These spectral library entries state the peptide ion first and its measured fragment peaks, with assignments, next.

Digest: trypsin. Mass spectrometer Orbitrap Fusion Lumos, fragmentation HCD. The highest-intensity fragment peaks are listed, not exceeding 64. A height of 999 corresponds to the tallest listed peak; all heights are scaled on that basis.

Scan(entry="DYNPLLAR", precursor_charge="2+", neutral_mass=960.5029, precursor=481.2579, ions=[(101.071, 48), (102.055, 21), (120.081, 129), (129.066, 42), (136.075, 97, "immonium Y"), (147.112, 21), (169.060, 16), (175.119, 66, "y(1)"), (178.267, 38), (183.149, 24, "int PL-CO"), (186.087, 41), (199.180, 32), (200.139, 19), (206.081, 17), (211.144, 27, "int PL"), (215.139, 18), (217.097, 20), (219.149, 32), (233.092, 47), (233.164, 61), (246.156, 62, "y(2)"), (247.144, 29), (251.102, 889, "a(2)"), (257.124, 36), (260.196, 17), (261.087, 27, "b(2)-H2O"), (261.159, 22), (262.118, 33), (266.161, 26), (278.113, 35, "int YN"), (279.097, 130, "b(2)"), (284.171, 95), (285.155, 20), (285.192, 151, "y(5)²⁺"), (304.181, 64), (324.228, 17, "int PLL"), (325.187, 172, "int NPL"), (342.213, 37, "y(6)²⁺"), (359.240, 99, "y(3)"), (375.130, 17, "b(3)-H2O"), (393.140, 42, "b(3)"), (438.209, 26), (456.220, 44), (472.323, 84, "y(4)"), (486.292, 49), (544.273, 16), (552.350, 22, "y(5)-NH3"), (569.297, 28), (569.376, 999, "y(5)"), (587.338, 23), (638.397, 23), (666.394, 29, "y(6)-NH3"), (680.335, 18), (683.419, 431, "y(6)"), (689.360, 20), (694.387, 43), (698.346, 35, "b(6)-H2O"), (700.419, 44), (735.369, 34), (809.378, 24), (827.387, 54), (856.466, 24), (857.451, 89), (940.471, 27)])
Probability: 0.99

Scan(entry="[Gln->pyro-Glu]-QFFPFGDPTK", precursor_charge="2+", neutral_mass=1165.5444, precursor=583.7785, ions=[(117.652, 48), (120.080, 308, "immonium F"), (121.057, 61), (135.391, 51), (144.080, 59), (144.997, 67), (147.113, 63, "y(1)"), (152.218, 56), (152.789, 68), (176.231, 64), (178.260, 999), (178.270, 839), (184.217, 70), (205.778, 71), (217.133, 83), (261.293, 81), (308.041, 75), (315.662, 92), (345.213, 227, "y(3)"), (358.954, 77), (381.194, 257, "y(7)²⁺"), (417.176, 200, "int PFGD"), (517.262, 104, "y(5)"), (543.603, 80), (565.717, 77), (578.724, 95), (664.331, 160, "y(6)"), (761.380, 341, "y(7)"), (905.204, 83)])
Probability: 0.99